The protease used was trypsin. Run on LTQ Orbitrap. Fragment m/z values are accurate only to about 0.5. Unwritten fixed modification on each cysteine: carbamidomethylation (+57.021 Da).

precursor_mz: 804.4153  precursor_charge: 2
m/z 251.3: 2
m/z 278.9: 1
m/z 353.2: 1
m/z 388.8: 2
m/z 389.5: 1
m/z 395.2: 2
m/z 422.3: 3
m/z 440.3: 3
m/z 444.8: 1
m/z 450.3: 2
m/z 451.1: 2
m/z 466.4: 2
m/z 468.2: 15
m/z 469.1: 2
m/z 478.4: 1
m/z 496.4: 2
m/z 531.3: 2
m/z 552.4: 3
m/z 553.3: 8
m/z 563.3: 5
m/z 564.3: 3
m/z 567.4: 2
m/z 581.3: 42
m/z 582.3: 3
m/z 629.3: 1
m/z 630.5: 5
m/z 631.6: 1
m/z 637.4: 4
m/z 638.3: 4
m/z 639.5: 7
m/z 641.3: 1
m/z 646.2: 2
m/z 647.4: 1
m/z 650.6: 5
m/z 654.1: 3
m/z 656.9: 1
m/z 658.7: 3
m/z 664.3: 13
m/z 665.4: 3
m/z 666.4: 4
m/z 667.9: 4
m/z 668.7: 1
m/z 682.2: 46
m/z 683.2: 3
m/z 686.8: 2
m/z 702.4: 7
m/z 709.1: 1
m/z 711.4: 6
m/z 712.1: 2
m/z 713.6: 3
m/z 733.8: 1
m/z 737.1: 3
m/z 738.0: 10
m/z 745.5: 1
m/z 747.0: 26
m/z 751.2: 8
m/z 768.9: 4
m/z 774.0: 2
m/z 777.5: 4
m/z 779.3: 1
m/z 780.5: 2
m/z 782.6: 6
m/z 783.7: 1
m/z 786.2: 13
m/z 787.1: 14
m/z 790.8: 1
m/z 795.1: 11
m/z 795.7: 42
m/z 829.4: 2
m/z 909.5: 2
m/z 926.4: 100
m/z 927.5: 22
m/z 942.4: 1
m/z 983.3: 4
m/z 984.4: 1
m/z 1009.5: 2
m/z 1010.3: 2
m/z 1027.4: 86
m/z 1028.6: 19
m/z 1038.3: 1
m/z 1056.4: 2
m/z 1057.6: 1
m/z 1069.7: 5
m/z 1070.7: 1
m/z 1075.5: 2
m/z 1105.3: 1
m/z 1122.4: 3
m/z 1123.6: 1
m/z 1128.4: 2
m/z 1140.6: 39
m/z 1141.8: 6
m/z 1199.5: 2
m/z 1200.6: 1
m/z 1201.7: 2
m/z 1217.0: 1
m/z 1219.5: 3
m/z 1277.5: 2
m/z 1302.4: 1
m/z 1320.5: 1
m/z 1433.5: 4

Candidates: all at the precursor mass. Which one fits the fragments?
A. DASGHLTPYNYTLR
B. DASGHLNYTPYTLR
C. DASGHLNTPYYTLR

Best fit: A
Compare the matched b and y ions: 21 for A, 15 for B and 15 for C.

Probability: 99%
Fragment assignments: y4 552.4; y5 666.4; y6 829.4; y7 926.4; y8 1027.4; y9 1140.6; y10^2 639.5; y11^2 667.9; y12^2 711.4; y13^2 747.0; b5 468.2; b6 581.3; b7 682.2; b11 1219.5; b13 1433.5; y13-H2O^2 738.0; b5-NH3 451.1; b6-H2O 563.3; b7-H2O 664.3; a6 553.3; prec-H2O^2 795.7; b5 M+1 469.1; b6 M+1 582.3; b7-H2O M+1 665.4; b7 M+1 683.2; y7 M+1 927.5; y8 M+1 1028.6; y9 M+1 1141.8